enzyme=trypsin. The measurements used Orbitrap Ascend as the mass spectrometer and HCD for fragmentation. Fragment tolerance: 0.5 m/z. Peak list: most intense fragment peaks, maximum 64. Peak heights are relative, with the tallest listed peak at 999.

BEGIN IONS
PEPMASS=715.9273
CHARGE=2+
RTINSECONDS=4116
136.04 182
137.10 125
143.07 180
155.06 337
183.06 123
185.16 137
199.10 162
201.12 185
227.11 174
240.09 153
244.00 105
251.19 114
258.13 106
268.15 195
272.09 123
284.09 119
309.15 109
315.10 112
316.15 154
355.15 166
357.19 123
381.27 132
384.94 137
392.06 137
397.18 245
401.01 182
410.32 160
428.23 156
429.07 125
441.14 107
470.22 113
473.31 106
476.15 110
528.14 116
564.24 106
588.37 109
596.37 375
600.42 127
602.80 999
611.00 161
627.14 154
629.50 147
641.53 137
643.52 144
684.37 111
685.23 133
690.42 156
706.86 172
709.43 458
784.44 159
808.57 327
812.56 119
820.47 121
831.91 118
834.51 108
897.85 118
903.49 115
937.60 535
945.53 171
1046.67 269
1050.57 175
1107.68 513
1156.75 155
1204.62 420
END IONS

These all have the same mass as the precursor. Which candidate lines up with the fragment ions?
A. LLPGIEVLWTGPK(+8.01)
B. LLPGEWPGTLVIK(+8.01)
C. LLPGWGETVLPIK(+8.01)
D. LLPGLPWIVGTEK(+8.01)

Choice A (LLPGIEVLWTGPK(+8.01)). Count the b and y ions that match: 14 for A, 8 for B, 8 for C and 11 for D.

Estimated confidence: 0.99
Annotated peaks: 155.06 y1, 309.15 y3, 410.32 y4, 596.37 y5, 709.43 y6, 808.57 y7, 937.60 y8, 1050.57 y9, 1107.68 y10, 1204.62 y11, 602.80 y11++, 227.11 b2, 381.27 b4, 199.10 a2, 706.86 p-H2O++